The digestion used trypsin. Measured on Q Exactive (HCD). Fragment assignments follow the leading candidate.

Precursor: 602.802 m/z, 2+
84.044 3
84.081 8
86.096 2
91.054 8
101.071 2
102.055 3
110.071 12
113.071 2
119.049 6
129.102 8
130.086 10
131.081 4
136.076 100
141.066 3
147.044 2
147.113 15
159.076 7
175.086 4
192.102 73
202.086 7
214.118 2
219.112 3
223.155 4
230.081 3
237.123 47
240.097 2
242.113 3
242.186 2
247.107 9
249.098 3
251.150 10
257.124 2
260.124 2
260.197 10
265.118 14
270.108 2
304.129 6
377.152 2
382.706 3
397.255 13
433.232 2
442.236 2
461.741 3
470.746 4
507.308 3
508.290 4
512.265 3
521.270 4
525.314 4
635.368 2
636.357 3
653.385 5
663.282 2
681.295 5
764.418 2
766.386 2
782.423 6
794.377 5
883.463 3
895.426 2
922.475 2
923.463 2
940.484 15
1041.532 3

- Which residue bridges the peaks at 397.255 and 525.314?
  The peaks are 128.059 apart, matching glutamine (Q) with residue mass 128.059.

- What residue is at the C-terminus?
  It is lysine (K).

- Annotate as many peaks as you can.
  147.11 → y1 +K
260.20 → y2 +L
397.26 → y3 +H
525.31 → y4 +Q
782.42 → y6 +EQ
883.46 → y7 +T
442.24 → y7²⁺
940.48 → y8 +G
470.75 → y8²⁺
1041.53 → y9 +T
521.27 → y9²⁺
265.12 → b2 +YT
129.10 → y1-H2O
130.09 → y1-NH3
242.19 → y2-H2O
508.29 → y4-NH3
382.71 → y6-H2O²⁺
433.23 → y7-H2O²⁺
922.48 → y8-H2O
923.46 → y8-NH3
461.74 → y8-H2O²⁺
512.27 → y9-H2O²⁺
247.11 → b2-H2O
304.13 → b3-H2O
237.12 → a2
131.08 → internal-TG-CO
141.07 → internal-TG-H2O
159.08 → internal-TG
223.16 → internal-HL-CO
242.11 → internal-TGT-H2O
251.15 → internal-HL
257.12 → internal-QQ
260.12 → internal-TGT
84.04 → imm. E-H2O
84.08 → imm. K-NH3
86.10 → imm. L/I
101.07 → imm. Q
102.06 → imm. E
110.07 → imm. H
136.08 → imm. Y

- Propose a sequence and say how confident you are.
  YTGTEQQHLK
Confidence: secure, 99%

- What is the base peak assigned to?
  That's imm. Y at m/z 136.076, in other words the immonium ion of tyrosine.

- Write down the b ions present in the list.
  b2.

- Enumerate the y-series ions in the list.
  y1, y2, y3, y4, y6, y7, y8 and y9.

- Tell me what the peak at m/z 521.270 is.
  m/z 521.270 is identified as y9²⁺, representing the last 9 residues (TGTEQQHLK), charge 2+.